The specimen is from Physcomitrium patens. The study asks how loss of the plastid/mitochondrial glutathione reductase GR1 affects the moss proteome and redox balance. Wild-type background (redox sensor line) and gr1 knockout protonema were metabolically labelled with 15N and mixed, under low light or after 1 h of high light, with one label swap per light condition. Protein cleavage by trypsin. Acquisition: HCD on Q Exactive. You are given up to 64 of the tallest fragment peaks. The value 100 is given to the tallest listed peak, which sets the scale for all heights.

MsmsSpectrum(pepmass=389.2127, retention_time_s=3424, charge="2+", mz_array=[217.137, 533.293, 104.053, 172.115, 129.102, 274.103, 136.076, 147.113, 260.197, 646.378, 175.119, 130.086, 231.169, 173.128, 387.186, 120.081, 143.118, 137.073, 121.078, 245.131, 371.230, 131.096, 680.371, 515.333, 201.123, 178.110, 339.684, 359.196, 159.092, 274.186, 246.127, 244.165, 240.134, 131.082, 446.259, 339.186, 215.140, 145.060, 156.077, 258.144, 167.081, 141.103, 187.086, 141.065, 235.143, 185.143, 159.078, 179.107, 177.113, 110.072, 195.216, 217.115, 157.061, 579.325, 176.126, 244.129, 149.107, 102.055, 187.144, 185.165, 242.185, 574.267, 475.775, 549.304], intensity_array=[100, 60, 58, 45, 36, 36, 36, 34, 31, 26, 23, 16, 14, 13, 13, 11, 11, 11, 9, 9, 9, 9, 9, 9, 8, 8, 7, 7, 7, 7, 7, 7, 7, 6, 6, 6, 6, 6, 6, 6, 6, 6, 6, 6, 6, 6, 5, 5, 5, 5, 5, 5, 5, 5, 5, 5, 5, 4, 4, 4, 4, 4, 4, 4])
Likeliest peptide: MLSGEIK
Estimated confidence: 0.98
Alternatives: -
Chemical formula: C33H60N8O11S
Calculated mass: 776.4102 Da
Precursor mass error: +0.8 ppm
Intensity explained: 56%
Cleavages seen: 5 of 6
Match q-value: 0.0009
Neutral mass: 776.411 Da
Order not shown by the fragments: G4-E5
Matched peaks: 102.06 = imm E; 104.05 = imm M; 129.10 = y1-H2O; 130.09 = y1-NH3; 145.06 = internal SG; 147.11 = y1; 173.13 = internal LS-CO; 201.12 = internal LS; 217.14 = a2; 242.19 = y2-H2O; 245.13 = b2; 258.14 = y5-H2O²⁺; 260.20 = y2; 274.10 = internal SGE; 371.23 = y3-H2O; 387.19 = internal LSGE; 446.26 = y4; 533.29 = y5; 646.38 = y6